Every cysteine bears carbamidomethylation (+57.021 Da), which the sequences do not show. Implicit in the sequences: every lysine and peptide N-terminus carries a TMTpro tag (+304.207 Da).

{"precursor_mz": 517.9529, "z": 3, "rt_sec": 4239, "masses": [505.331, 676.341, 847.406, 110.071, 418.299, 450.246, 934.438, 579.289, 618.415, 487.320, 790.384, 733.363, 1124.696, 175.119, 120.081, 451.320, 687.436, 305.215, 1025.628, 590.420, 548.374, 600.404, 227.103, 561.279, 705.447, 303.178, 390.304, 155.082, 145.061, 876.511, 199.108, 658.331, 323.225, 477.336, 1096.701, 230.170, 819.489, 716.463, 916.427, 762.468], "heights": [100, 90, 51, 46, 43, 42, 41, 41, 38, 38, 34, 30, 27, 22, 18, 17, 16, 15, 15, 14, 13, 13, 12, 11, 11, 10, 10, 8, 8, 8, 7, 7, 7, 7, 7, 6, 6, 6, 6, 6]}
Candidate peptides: {"LSLSGGGPEFQR": "99%"}
Modified residues: only the fixed ones
Calculated mass: 1550.8377 Da
Intensity explained: 84%
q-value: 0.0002
Precursor neutral mass: 1550.837 Da
Assigned peaks: 120.081 is imm. F; 145.061 is int SG; 155.082 is int GP; 175.119 is y1; 199.108 is int PE-CO; 227.103 is int PE; 303.178 is y2; 305.215 is whole tag; 390.304 is a1; 418.299 is b1; 450.246 is y3; 477.336 is a2; 487.320 is b2-H2O; 505.331 is b2; 561.279 is y4-H2O; 579.289 is y4; 590.420 is a3; 600.404 is b3-H2O; 618.415 is b3; 658.331 is y5-H2O; 676.341 is y5; 687.436 is b4-H2O; 705.447 is b4; 733.363 is y6; 762.468 is b5; 790.384 is y7; 819.489 is b6; 847.406 is y8; 876.511 is b7; 916.427 is y9-H2O; 934.438 is y9

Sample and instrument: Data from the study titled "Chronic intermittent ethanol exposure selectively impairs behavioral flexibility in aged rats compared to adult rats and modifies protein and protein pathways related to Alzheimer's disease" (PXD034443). Biological source: Rattus norvegicus. Hippocampus homogenized in 8 M urea/HEPES by sonication, reduced with TCEP, alkylated with iodoacetamide, trypsin digested; TMTpro labelled, fractionated, phosphopeptides enriched for phospho runs; analysed on Q Exactive HF. Recorded for this sample: material: hippocampus; time: young adult (8 weeks old at start); tmt mix: ethanol gavage and water gavage rats; fraction: 6. Digestion of the proteins employed trypsin. For these measurements the instrument was Q Exactive HF.